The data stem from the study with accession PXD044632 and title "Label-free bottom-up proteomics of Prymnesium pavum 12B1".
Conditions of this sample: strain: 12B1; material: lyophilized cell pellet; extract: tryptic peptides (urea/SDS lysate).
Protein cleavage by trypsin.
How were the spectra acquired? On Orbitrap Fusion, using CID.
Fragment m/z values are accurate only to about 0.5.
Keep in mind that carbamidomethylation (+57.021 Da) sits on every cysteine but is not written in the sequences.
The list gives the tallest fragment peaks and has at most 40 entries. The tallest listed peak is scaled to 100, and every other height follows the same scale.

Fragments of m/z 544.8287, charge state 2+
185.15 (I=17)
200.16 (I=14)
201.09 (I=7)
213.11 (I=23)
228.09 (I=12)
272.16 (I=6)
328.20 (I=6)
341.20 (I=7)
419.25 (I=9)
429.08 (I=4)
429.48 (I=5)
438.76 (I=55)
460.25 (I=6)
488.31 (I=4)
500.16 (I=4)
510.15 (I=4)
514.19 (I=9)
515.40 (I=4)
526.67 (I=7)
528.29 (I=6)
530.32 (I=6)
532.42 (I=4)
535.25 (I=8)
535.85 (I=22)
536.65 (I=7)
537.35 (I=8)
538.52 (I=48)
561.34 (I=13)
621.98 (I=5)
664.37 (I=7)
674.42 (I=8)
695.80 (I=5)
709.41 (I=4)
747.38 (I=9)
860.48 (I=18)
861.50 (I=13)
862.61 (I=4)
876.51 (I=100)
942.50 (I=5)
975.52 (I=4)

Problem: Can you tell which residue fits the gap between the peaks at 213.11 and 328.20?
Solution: A residue mass of 115.03, that of aspartate (D), matches the observed gap of 115.09.

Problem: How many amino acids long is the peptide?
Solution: 10 residues long.

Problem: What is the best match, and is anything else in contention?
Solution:
  LVDSITSLLK, probability 99%

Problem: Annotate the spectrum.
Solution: 185.15: a2+, 213.11: b2+, 272.16: y5-H2O++, 328.20: b3+, 438.76: y8++, 460.25: y4+, 488.31: y9++, 528.29: b5+, 535.85: prec-H2O++, 561.34: y5+, 674.42: y6+, 876.51: y8+, 942.50: b9+, 975.52: y9+

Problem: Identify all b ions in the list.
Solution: b2, b3, b5 and b9.

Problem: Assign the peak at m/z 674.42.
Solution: mz=674.42; ion=y6+; description=the last 6 residues (ITSLLK), charge 1+